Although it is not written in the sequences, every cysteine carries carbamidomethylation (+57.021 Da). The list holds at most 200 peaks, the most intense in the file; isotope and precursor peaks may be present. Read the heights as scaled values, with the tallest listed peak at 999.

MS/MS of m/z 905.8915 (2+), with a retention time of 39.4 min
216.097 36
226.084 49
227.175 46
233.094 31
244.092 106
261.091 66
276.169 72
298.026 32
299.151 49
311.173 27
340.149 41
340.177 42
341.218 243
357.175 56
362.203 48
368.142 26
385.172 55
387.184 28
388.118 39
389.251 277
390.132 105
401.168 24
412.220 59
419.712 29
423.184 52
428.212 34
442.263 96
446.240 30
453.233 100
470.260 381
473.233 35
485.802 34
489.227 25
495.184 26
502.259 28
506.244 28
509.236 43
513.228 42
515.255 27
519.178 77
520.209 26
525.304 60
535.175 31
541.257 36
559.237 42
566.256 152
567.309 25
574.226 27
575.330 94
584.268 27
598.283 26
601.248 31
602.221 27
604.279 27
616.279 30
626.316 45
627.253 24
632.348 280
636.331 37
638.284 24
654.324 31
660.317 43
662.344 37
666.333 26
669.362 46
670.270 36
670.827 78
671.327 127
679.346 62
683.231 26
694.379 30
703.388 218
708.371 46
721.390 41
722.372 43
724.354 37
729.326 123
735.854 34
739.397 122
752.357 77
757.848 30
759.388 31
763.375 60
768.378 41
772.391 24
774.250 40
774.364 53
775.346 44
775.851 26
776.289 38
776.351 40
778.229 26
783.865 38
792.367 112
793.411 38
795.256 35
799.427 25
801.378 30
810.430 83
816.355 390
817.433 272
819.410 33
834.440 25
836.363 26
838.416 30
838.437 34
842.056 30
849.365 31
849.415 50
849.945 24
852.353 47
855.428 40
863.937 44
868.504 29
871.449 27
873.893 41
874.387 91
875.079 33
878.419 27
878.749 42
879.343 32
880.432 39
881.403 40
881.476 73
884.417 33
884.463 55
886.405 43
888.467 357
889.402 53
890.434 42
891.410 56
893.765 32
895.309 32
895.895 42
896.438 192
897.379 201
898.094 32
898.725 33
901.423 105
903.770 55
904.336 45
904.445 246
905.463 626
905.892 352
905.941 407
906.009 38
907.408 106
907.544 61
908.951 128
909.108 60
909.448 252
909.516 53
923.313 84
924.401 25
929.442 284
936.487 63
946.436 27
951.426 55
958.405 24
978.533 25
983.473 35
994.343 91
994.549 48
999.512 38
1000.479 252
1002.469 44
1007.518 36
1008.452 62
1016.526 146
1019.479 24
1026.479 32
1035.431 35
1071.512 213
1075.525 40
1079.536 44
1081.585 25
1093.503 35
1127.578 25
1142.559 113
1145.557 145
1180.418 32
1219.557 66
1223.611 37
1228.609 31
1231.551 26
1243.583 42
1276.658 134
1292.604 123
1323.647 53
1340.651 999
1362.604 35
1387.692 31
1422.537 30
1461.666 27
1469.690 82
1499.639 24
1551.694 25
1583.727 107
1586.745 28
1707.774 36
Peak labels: y2 +TR (276.169) | y3 +L (389.251) | y4 +W (575.330) | y5 +G (632.348) | y6 +A (703.388) | y7 +N (817.433) | y8 +A (888.467) | y9 +Q (1016.526) | y10 +E (1145.557) | y11 +M[+15.9949] (1292.604) | b2 +ME (261.091) | b3 +E (390.132) | b4 +E (519.178) | b6 +M[+15.9949]E (795.256) | b7 +Q (923.313) | b8 +A (994.343) | b12 (1422.537) | y7-H2O (799.427) | y8-NH3 (871.449) | y9-NH3 (999.512) | y11-CH4SO (1228.609) | y11-NH3(2+) (638.284) | a2 (233.094) | p-CH4SO(2+) (873.893) | p-NH3(2+) (897.379) | p(2+) (905.892)
Candidate peptides: {"MEEEM[+15.9949]EQANAGWLTR": "secure, 99%"}
Mods: oxidation on M5
Elemental formula: C74H115N21O28S2
Calculated mass: 1809.7662 Da
Intensity explained: 21%
Cleavages seen: 12 of 14
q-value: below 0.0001
Observed mass: 1809.768 Da
Probable second peptide in the scan: IINEPTAAALSYGM[+15.9949]TNK [z=2] - b2 (227.175) | b3 (341.218) | y3 (362.203) | b4 (470.260) | y4 (509.236) | y5 (566.256) | b5 (567.309) | y6 (729.326) | b7 (739.397) | b8 (810.430) | y7 (816.355) | b9 (881.476) | y8 (929.442) | b10 (994.549) | y9 (1000.479) | y10 (1071.512) | b11 (1081.585) | y13 (1340.651) | y14 (1469.690) | y15 (1583.727)

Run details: The sample is from Arabidopsis thaliana. Sample conditions: extract: IgG bead affinity purification, in-gel tryptic digest. Proteolysis was carried out with trypsin. Mass spectrometer used: maXis.